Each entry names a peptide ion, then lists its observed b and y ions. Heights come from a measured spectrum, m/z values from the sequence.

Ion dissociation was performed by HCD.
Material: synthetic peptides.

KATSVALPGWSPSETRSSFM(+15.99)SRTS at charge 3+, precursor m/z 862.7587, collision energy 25
200.139, 7 b2
301.187, 4 b3
487.287, 14 b5
558.325, 11 b6
588.277, 4 y10²⁺
909.907, 4 y16²⁺
958.434, 100 y17²⁺
1014.976, 18 y18²⁺
1050.494, 33 y19²⁺
1100.029, 7 y20²⁺
1112.539, 5 b21²⁺
1143.545, 10 y21²⁺
1194.068, 13 y22²⁺
1229.587, 10 y23²⁺

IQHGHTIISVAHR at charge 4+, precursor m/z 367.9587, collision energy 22
156.593, 9 y2²⁺
175.119, 15 y1
192.111, 17 y3²⁺
241.645, 8 y4²⁺
242.150, 23 b2
285.161, 18 y5²⁺
287.148, 13 b5²⁺
299.515, 2 y8³⁺
312.178, 43 y2
329.851, 2 b9³⁺
337.672, 16 b6²⁺
341.703, 36 y6²⁺
345.202, 1 y9³⁺
364.209, 15 y10³⁺
379.209, 4 b3
383.215, 89 y3
394.214, 19 b7²⁺
398.245, 6 y7²⁺
409.895, 61 y11³⁺
432.239, 2 b12³⁺
436.230, 1 b4
448.769, 9 y8²⁺
450.756, 16 b8²⁺
452.581, 14 y12³⁺
482.283, 28 y4
494.272, 28 b9²⁺
517.299, 2 y9²⁺
543.806, 2 b10²⁺
545.809, 6 y10²⁺
569.315, 100 y5
573.289, 5 b5
614.339, 2 y11²⁺
674.337, 6 b6
682.399, 54 y6
787.421, 4 b7
795.484, 3 y7
896.531, 1 y8
900.505, 1 b8
987.537, 2 b9

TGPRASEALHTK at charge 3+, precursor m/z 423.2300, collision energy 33
147.113, 33 y1
159.076, 38 b2
248.160, 39 y2
249.655, 14 y4²⁺
385.219, 36 y3
498.303, 14 y4
510.765, 22 b10²⁺
555.307, 71 y10²⁺
569.341, 31 y5
570.299, 18 b6
583.817, 100 y11²⁺
699.342, 26 b7

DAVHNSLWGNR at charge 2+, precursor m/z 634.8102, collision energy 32
175.119, 10 y1
187.071, 20 b2
286.140, 4 b3
289.162, 2 y2
346.183, 16 y3
423.199, 21 b4
492.244, 96 y8²⁺
532.263, 23 y4
537.242, 9 b5
541.778, 14 y9²⁺
547.754, 1 b10²⁺
577.297, 8 y10²⁺
624.274, 7 b6
645.347, 13 y5
732.379, 48 y6
737.358, 6 b7
846.422, 100 y7
923.437, 2 b8
980.458, 1 b9
983.481, 48 y8
1082.549, 3 y9
1094.501, 1 b10

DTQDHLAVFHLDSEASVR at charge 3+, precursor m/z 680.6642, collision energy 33
175.119, 35 y1
217.082, 4 b2
432.257, 19 y4
507.254, 32 y9²⁺
561.299, 14 y5
580.788, 11 y10²⁺
582.775, 11 b10²⁺
597.226, 15 b5
630.323, 8 y11²⁺
639.317, 5 b11²⁺
648.331, 54 y6
665.841, 17 y12²⁺
710.310, 21 b6
722.383, 6 y13²⁺
763.358, 100 y7
781.348, 28 b7
790.913, 11 y14²⁺
848.426, 15 y15²⁺
876.442, 93 y8
880.416, 38 b8
1013.501, 25 y9
1027.484, 41 b9
1160.569, 12 y10
1259.638, 5 y11
1330.675, 5 y12

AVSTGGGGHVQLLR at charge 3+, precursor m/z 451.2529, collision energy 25
171.113, 18 b2
175.119, 3 y1
258.145, 2 b3
288.203, 1 y2
383.240, 1 y6²⁺
401.287, 1 y3
411.751, 1 y7²⁺
440.262, 2 y8²⁺
468.772, 7 y9²⁺
497.283, 33 y10²⁺
529.346, 4 y4
547.807, 18 y11²⁺
591.323, 100 y12²⁺
628.414, 3 y5
640.857, 2 y13²⁺
765.473, 1 y6
822.494, 1 y7
879.516, 1 y8
936.537, 1 y9
993.559, 3 y10

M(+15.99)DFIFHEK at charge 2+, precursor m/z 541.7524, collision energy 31
147.113, 54 y1
263.070, 72 b2
276.155, 26 y2
404.178, 3 b6²⁺
410.138, 57 b3
410.721, 12 y6²⁺
413.214, 64 y3
468.235, 3 y7²⁺
523.222, 10 b4
560.283, 100 y4
670.291, 5 b5
673.367, 71 y5
807.349, 6 b6
820.435, 62 y6
935.462, 32 y7

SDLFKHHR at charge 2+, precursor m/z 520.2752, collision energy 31
175.119, 48 y1
203.066, 17 b2
289.169, 9 y4²⁺
312.178, 45 y2
316.150, 45 b3
362.704, 32 y5²⁺
419.246, 62 y6²⁺
433.219, 1 b7²⁺
449.237, 100 y3
463.219, 5 b4
476.759, 14 y7²⁺
577.332, 76 y4
591.314, 1 b5
724.400, 55 y5
728.373, 1 b6
837.484, 14 y6
865.432, 9 b7
952.511, 2 y7

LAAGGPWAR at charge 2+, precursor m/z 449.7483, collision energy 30
175.119, 5 y1
185.128, 35 b2
246.156, 2 y2
256.166, 3 b3
265.148, 6 y4²⁺
293.658, 6 y5²⁺
313.187, 1 b4
322.169, 1 y6²⁺
357.688, 2 y7²⁺
393.206, 1 y8²⁺
432.235, 3 y3
529.288, 10 y4
586.310, 11 y5
643.331, 40 y6
714.368, 100 y7
785.405, 39 y8

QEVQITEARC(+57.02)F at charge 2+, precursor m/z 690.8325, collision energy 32
166.086, 3 y1
258.108, 33 b2
326.117, 6 y2
357.177, 24 b3
392.176, 1 y6²⁺
482.218, 8 y3
485.235, 6 b4
553.255, 37 y4
562.282, 1 y9²⁺
598.320, 1 b5
608.293, 6 b10²⁺
699.367, 1 b6
783.345, 100 y6
896.429, 63 y7
1024.488, 55 y8
1123.556, 44 y9
1252.599, 5 y10

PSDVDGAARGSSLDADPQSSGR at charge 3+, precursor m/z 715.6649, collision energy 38
175.119, 3 y1
185.092, 9 b2
232.140, 1 y2
300.119, 23 b3
316.162, 4 y6²⁺
319.172, 2 y3
399.187, 2 b4
406.204, 5 y4
507.236, 1 b11²⁺
514.214, 2 b5
534.263, 3 y5
631.316, 100 y6
664.807, 1 b14²⁺
716.842, 1 y14²⁺
746.343, 2 y7
752.361, 1 y15²⁺
757.840, 1 b16²⁺
787.880, 1 y16²⁺
816.390, 20 y17²⁺
817.380, 13 y8
869.411, 1 b9
873.904, 8 y18²⁺
923.438, 5 y19²⁺
932.407, 3 y9
980.951, 6 y20²⁺
1013.465, 1 b11
1024.467, 11 y21²⁺
1045.491, 1 y10
1100.497, 1 b12
1132.523, 1 y11
1213.581, 1 b13
1219.555, 1 y12
1276.576, 2 y13
1328.608, 1 b14
1514.672, 1 b16

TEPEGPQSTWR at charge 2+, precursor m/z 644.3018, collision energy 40
175.119, 45 y1
231.098, 19 b2
328.150, 4 b3
361.198, 7 y2
387.698, 9 y6²⁺
416.209, 4 y7²⁺
462.246, 12 y3
529.257, 20 y9²⁺
549.278, 24 y4
677.337, 10 y5
774.389, 23 y6
831.411, 100 y7
960.453, 49 y8
1057.506, 42 y9